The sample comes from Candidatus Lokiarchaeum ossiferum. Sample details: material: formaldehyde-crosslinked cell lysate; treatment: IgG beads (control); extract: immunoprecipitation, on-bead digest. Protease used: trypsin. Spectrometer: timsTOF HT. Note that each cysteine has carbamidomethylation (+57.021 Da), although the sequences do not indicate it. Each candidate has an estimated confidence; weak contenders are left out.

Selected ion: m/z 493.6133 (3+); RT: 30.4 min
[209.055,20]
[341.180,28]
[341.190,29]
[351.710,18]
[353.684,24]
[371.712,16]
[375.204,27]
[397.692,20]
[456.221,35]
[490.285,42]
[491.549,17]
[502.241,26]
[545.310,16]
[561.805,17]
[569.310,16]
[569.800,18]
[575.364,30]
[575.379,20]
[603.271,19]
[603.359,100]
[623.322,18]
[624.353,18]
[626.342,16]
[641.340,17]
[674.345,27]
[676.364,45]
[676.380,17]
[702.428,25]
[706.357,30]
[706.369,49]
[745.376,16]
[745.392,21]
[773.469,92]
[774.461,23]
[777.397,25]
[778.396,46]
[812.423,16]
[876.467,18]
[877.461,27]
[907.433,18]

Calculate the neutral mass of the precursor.
Taking the proton mass 1.00728 off the m/z and then multiplying by 3 gives 1477.818 Da.

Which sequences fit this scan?
RVFSIVAHIDHGK
Certainty: 0.99

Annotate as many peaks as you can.
603.359 [b5+]; 773.469 [b7+]; 706.369 [y6+]; 490.285 [b4+]; 456.221 [y4+]; 575.364 [a5+]; 341.190 [y3+]; 777.397 [y7+]; 702.428 [b6+]; 353.684 [y6++]; 876.467 [y8+]; 569.310 [y5+]

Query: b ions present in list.
b4, b5, b6 and b7.